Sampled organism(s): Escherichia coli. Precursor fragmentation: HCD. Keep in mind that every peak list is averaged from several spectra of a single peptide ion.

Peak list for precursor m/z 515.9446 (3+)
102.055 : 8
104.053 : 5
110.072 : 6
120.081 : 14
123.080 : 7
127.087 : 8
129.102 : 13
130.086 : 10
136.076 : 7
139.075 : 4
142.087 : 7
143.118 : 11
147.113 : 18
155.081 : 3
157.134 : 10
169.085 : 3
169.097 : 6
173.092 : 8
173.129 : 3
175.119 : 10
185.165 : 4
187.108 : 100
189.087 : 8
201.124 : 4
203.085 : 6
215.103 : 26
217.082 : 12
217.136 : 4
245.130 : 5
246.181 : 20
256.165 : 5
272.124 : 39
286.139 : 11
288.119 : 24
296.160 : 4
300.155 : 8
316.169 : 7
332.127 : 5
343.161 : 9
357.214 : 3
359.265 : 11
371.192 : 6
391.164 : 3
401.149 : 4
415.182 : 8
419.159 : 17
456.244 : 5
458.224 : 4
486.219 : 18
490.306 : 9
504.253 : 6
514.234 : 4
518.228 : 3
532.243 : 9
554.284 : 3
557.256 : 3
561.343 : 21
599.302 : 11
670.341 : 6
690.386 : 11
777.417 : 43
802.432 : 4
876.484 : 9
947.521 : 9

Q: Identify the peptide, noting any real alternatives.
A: DVAEALAVSEAMIVK
Assignment confidence: 0.99
Not ruled out: none found

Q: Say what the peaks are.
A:
imm. E	102.055
imm. M	104.053
y1-H2O	129.102
y1-NH3	130.086
y1	147.113
a2	187.108
int(SE-CO)	189.087
int(AM)	203.085
b2	215.103
int(SE)	217.082
int(MI-CO)	217.136
int(MI)	245.130
y2	246.181
int(ALA)	256.165
int(AEA)	272.124
b3	286.139
int(SEA)	288.119
int(VAE)	300.155
int(AMI)	316.169
int(EAM)	332.127
y3	359.265
int(VAEA)	371.192
b4	415.182
int(SEAM)	419.159
a5	458.224
b5	486.219
y4	490.306
y5	561.343
b6	599.302
b7	670.341
y6	690.386
y7	777.417
y8	876.484
y9	947.521

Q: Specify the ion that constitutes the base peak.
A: m/z 187.108, ion a2, the first 2 residues (DV), charge 1+, minus CO.